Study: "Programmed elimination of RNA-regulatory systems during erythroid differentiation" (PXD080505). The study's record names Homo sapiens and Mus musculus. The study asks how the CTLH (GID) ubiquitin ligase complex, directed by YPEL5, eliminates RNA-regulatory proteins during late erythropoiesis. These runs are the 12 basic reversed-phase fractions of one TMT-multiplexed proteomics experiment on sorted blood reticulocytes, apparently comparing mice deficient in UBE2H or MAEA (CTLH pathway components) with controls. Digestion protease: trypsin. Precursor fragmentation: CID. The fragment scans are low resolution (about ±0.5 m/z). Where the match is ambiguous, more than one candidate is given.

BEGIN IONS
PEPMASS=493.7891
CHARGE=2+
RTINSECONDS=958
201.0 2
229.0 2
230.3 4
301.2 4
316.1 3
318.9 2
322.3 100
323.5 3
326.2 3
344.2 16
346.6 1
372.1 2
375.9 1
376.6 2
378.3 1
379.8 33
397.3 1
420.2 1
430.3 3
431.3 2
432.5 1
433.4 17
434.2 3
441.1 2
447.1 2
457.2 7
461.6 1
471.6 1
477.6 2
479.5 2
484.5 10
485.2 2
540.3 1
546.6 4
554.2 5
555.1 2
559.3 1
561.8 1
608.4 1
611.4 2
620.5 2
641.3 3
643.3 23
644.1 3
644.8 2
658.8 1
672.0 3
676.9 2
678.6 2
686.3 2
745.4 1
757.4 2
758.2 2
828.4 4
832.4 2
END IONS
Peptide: DLDPIGK[+229.1629]
Assignment confidence: 98%
Also possible: none
Monoisotopic mass: 985.5647 Da
Explained intensity: 71%
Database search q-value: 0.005
Fragment ions: y2 +GK[+229.1629] = 433.4, y4 +PI = 643.3, y4++ = 322.3, y5++ +D = 379.8, b2 +DL = 229.0, b3 +D = 344.2, b5 +PI = 554.2, b6 +G = 611.4, b3-H2O = 326.2, a2 = 201.0, a3 = 316.1, parent-H2O++ = 484.5, b5 M+1 = 555.1, y4 M+1 = 644.1